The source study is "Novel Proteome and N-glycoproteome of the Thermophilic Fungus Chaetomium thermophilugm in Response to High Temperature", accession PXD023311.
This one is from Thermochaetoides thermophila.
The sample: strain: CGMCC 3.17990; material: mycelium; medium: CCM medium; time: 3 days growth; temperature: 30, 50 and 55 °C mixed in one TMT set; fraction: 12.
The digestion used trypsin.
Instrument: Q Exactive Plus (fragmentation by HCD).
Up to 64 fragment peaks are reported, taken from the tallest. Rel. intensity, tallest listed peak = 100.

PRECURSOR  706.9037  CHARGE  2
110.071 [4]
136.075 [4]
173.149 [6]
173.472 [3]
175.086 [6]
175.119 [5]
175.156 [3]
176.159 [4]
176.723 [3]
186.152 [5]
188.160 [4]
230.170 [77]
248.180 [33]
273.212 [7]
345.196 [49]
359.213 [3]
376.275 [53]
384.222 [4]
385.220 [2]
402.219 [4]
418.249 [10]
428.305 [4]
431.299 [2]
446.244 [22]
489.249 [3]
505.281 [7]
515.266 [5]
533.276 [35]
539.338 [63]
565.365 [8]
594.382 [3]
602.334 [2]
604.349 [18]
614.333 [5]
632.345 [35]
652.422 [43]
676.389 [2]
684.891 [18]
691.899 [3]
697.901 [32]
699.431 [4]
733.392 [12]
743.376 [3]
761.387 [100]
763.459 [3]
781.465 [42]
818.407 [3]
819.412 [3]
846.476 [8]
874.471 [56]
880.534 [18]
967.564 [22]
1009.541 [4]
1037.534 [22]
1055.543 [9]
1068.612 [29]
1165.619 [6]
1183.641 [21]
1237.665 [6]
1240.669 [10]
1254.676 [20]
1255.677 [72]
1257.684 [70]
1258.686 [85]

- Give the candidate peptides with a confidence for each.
  (+229.16)-DTSVEIYK(+229.16)
Certainty: confident, 99%

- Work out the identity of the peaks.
  761.387 → b5
230.170 → intact tag
539.338 → y2
874.471 → b6
376.275 → y1
345.196 → b1
652.422 → y3
781.465 → y4
632.345 → b4
533.276 → b3
697.901 → prec-H2O 2+
1068.612 → y7
967.564 → y6
1037.534 → b7
446.244 → b2
604.349 → a4
880.534 → y5
733.392 → a5
418.249 → a2
846.476 → a6
505.281 → a3
614.333 → b4-H2O
515.266 → b3-H2O
1009.541 → a7
136.075 → imm Y
763.459 → y4-H2O
743.376 → b5-H2O

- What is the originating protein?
  Actin-related protein 2/3 complex subunit (CTHT_0054040, G0SBL8, Chaetomium thermophilum), residues 31 to 38.

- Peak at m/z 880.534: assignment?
  The annotation at m/z 880.534 is y5, which stands for the last 5 residues (VEIYK), charge 1+.